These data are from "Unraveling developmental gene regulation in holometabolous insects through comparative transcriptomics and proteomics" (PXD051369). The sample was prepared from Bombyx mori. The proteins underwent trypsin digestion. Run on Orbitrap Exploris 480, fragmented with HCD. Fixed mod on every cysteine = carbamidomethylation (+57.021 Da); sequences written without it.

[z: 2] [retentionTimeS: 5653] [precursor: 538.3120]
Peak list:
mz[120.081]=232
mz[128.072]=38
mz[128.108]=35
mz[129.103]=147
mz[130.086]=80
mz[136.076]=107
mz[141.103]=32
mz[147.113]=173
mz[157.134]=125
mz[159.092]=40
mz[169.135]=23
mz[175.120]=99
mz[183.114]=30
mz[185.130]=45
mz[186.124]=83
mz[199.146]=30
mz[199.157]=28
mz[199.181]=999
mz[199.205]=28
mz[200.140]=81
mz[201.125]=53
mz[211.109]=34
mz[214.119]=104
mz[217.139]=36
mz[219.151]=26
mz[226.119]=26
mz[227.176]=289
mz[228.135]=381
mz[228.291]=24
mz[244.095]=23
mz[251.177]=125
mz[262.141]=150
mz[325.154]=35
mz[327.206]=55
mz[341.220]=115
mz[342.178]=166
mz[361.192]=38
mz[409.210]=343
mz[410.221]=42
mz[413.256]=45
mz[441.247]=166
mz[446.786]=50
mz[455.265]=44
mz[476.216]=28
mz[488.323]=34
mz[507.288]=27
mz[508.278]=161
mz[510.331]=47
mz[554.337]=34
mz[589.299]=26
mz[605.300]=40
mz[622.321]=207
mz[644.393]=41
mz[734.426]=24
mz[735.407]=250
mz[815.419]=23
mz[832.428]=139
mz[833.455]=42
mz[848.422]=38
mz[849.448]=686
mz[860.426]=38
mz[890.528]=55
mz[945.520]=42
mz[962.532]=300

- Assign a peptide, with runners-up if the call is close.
  1. ILNLNVFDK - confident, 99%

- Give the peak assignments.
  147.113 y1
262.141 y2
409.210 y3
508.278 y4
622.321 y5
735.407 y6
849.448 y7
962.532 y8
227.176 b2
341.220 b3
129.103 y1-H2O
130.086 y1-NH3
605.300 y5-NH3
832.428 y7-NH3
199.181 a2
186.124 internal NV-CO
200.140 internal LN-CO
214.119 internal NV
228.135 internal LN
327.206 internal LNV
342.178 internal NLN
441.247 internal NLNV
455.265 internal LNLN
476.216 internal NVFD
120.081 Imm-F

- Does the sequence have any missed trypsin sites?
  None.

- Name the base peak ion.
  mz=199.181; ion=a2; description=the first 2 residues (IL), charge 1+, minus CO